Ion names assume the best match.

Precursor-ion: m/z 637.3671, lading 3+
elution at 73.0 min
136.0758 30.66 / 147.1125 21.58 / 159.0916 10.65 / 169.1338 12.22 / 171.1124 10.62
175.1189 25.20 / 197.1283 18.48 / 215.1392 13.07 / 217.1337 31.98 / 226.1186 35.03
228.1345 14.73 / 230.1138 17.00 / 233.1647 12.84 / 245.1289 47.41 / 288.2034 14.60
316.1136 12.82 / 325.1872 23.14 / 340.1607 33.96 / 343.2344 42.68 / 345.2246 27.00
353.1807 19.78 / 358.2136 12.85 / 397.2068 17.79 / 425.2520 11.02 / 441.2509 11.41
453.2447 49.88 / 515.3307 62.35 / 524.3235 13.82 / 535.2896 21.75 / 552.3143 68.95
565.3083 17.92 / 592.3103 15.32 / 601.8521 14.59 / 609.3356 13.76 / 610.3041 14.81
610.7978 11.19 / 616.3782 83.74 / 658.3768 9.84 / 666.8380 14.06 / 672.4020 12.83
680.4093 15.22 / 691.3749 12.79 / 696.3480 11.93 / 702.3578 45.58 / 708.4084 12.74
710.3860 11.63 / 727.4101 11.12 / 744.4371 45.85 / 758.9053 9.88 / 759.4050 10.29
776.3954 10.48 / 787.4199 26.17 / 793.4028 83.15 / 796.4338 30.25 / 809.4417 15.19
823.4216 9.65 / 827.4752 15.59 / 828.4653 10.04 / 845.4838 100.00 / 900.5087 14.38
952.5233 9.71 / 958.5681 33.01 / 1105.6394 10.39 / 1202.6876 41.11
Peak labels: y1 175.1189, int. GIG 228.1345, y2 288.2034, int. VPQ 325.1872, int. PQN 340.1607, y3 345.2246, int. PFI 358.2136, int. PQNL 453.2447, y5 515.3307, int. PQNLV 552.3143, b6-NH3 592.3103, y11^2 601.8521, b6 609.3356, y6 616.3782, a7 680.4093, b7-NH3 691.3749, b7 708.4084, y7-NH3 727.4101, y7 744.4371, y8-H2O 827.4752, y8-NH3 828.4653, y8 845.4838, b9 952.5233, y9 958.5681, y10 1105.6394, y11 1202.6876
Assignment: GVPQNLVPFITQTGIGLR (very strong, 99%)
Modified residues: none | Precursor mass error: +0.5 ppm | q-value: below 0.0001 | Neutral mass: 1909.079 Da | Residues whose order the peaks leave open: G1-L6, G14-I15

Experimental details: This one is from Maribacter sp. MAR_2009_72. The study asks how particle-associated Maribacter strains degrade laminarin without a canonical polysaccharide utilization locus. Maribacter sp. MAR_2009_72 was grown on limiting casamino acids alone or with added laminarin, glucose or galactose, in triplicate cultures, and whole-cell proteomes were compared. Cells pelleted, bead-beating lysis, short SDS-PAGE run, in-gel trypsin digestion, C18 desalting; EASY-nLC 1200 with self-packed C18 column, 85 min gradient, Q Exactive HF data-dependent top 15 acquisition, label-free quantification. Experimental condition: strain: MAR_2009_72 (DSM 29384); material: cells; medium: HaHa_100V with 0.3 g/L casamino acids; treatment: galactose; dose: 2 g/L; time: harvest at OD600 0.25. Cleaved with trypsin. Spectra from Q Exactive HF, fragmentation method HCD.